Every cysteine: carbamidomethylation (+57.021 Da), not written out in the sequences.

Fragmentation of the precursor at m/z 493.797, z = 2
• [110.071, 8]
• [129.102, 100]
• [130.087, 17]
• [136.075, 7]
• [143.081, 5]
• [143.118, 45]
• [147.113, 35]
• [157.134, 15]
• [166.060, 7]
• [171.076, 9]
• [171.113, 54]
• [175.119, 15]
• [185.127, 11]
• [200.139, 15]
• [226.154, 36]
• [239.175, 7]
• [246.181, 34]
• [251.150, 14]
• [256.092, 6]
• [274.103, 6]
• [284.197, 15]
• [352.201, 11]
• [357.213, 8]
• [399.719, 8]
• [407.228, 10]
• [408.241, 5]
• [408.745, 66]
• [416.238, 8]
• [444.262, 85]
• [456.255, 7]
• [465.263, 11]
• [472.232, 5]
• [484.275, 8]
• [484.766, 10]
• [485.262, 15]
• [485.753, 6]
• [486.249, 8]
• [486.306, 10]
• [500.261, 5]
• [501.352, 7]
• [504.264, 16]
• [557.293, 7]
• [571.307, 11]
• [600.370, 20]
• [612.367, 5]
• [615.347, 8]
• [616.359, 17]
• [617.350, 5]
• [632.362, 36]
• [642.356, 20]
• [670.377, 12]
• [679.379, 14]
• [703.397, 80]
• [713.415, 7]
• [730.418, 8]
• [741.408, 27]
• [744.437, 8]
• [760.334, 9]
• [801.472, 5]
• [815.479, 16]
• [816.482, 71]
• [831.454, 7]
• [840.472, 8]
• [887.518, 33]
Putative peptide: VALAKEEVK - 0.99
Modifications: none; Formula: C44H79N11O14; Monoisotopic mass: 985.5808 Da
Fragment annotation:
• [110.071, 8] = unknown
• [129.102, 100] = y1-H2O
• [130.087, 17] = y1-NH3
• [136.075, 7] = unknown
• [143.081, 5] = unknown
• [143.118, 45] = a2
• [147.113, 35] = y1
• [157.134, 15] = internal-AL-CO
• [166.060, 7] = unknown
• [171.076, 9] = unknown
• [171.113, 54] = b2
• [175.119, 15] = unknown
• [185.127, 11] = internal-AL
• [200.139, 15] = internal-AK
• [226.154, 36] = unknown
• [239.175, 7] = unknown
• [246.181, 34] = y2
• [251.150, 14] = unknown
• [256.092, 6] = unknown
• [274.103, 6] = unknown
• [284.197, 15] = b3
• [352.201, 11] = y6²⁺
• [357.213, 8] = y3-H2O
• [399.719, 8] = unknown
• [407.228, 10] = unknown
• [408.241, 5] = unknown
• [408.745, 66] = y7²⁺
• [416.238, 8] = unknown
• [444.262, 85] = y8²⁺
• [456.255, 7] = unknown
• [465.263, 11] = unknown
• [472.232, 5] = unknown
• [484.275, 8] = unknown
• [484.766, 10] = unknown
• [485.262, 15] = unknown
• [485.753, 6] = unknown
• [486.249, 8] = y4-H2O
• [486.306, 10] = unknown
• [500.261, 5] = unknown
• [501.352, 7] = unknown
• [504.264, 16] = y4
• [557.293, 7] = unknown
• [571.307, 11] = unknown
• [600.370, 20] = unknown
• [612.367, 5] = b6
• [615.347, 8] = unknown
• [616.359, 17] = unknown
• [617.350, 5] = unknown
• [632.362, 36] = y5
• [642.356, 20] = unknown
• [670.377, 12] = unknown
• [679.379, 14] = unknown
• [703.397, 80] = y6
• [713.415, 7] = a7
• [730.418, 8] = unknown
• [741.408, 27] = b7
• [744.437, 8] = unknown
• [760.334, 9] = unknown
• [801.472, 5] = unknown
• [815.479, 16] = unknown
• [816.482, 71] = y7
• [831.454, 7] = unknown
• [840.472, 8] = b8
• [887.518, 33] = y8

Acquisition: Sample conditions: run type: standard. Peptide fragmentation: HCD. Origin: chemical peptide synthesis.